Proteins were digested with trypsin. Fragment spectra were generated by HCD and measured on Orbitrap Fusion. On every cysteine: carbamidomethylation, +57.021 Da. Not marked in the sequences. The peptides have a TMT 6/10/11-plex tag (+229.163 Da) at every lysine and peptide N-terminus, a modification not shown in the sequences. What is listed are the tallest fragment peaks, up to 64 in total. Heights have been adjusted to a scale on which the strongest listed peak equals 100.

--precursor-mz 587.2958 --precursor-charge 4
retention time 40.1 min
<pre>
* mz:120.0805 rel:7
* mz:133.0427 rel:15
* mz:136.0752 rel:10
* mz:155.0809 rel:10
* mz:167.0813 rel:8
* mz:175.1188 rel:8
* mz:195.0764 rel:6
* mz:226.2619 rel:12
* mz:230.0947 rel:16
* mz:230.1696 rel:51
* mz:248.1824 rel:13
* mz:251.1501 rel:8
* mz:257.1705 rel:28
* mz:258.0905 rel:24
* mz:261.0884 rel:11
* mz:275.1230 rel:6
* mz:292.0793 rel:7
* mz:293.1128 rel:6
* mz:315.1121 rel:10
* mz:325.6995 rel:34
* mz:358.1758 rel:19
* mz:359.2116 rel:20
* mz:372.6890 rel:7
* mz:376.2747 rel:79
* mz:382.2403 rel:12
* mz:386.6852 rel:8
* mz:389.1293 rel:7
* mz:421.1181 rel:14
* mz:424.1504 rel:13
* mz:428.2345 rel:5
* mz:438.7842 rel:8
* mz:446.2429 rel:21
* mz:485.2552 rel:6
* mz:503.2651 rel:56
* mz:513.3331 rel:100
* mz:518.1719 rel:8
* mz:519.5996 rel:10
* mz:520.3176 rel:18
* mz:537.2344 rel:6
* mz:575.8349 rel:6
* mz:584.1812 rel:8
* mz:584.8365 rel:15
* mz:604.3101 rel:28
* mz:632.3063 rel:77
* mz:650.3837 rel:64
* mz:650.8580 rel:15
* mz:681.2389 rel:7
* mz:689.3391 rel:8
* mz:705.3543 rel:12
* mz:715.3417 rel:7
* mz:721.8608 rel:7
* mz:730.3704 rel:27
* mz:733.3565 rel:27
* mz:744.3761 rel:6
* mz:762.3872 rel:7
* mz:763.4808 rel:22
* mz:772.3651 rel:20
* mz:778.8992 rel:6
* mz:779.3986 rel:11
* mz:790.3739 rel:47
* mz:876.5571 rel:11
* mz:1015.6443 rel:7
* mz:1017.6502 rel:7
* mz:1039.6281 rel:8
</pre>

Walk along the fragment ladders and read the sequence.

Precursor m/z 587.2958, charge 4+, neutral mass 2345.154 Da.

Series: y; read from: C-terminus; start: water plus a proton (19.018):
y1 376.2747: +357.2569 = K(+229.16)
y2 513.3331: +137.0584 = H
y3 650.3837: +137.0506 = H
y4 763.4808: +113.0971 = L/I
y5 876.5571: +113.0763 = L/I
y6 1039.6281: +163.0710 = Y
Remainder from the last y ion to MH+: 1306.53 = a gap that this step does not resolve

b series from the N-terminal end, starting value H+ (1.007):
b1 359.2116: +358.2043 = E with the terminal +229.16
b2 446.2429: +87.0313 = S
b3 503.2651: +57.0222 = G
b4 632.3063: +129.0412 = E
b5 733.3565: +101.0502 = T
b6 790.3739: +57.0174 = G

Between the cleavages of b 790.3739 and y 1039.6281, by the precursor mass: 517.17 = a gap that this step does not resolve

These steps get as far as ESGETG<gap 517.17>YLLHHK, leaving the gaps open. Each L may be isoleucine.

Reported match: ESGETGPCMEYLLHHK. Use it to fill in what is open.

- PC[+57.0215]ME: calculated 517.166, observed 517.17
Total: 2345.155 Da calculated, 2345.154 Da from the precursor.

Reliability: 99%
Ion assignments:
- 376.2747: y1
- 513.3331: y2
- 257.1705: y2(2+)
- 650.3837: y3
- 325.6995: y3(2+)
- 763.4808: y4
- 382.2403: y4(2+)
- 876.5571: y5
- 438.7842: y5(2+)
- 1039.6281: y6
- 520.3176: y6(2+)
- 584.8365: y7(2+)
- 730.3704: y9(2+)
- 778.8992: y10(2+)
- 519.5996: y10(3+)
- 359.2116: b1
- 446.2429: b2
- 503.2651: b3
- 632.3063: b4
- 733.3565: b5
- 790.3739: b6
- 575.8349: y7-18(2+)
- 721.8608: y9-17(2+)
- 428.2345: b2-18
- 485.2552: b3-18
- 715.3417: b5-18
- 772.3651: b6-18
- 604.3101: a4
- 155.0809: int(GP)
- 230.0947: int(PC-28)
- 251.1501: int(LH)
- 258.0905: int(PC)
- 261.0884: int(ME)
- 275.1230: int(HH)
- 292.0793: int(CM)
- 293.1128: int(EY)
- 315.1121: int(GPC)
- 389.1293: int(PCM)
- 421.1181: int(CME)
- 424.1504: int(MEY)
- 518.1719: int(PCME)
- 537.2344: int(MEYL)
- 584.1812: int(CMEY)
- 681.2389: int(PCMEY)
- 133.0427: imm C(cam)
- 136.0752: imm Y
- 230.1696: whole tag
- 779.3986: y10(2+) M+1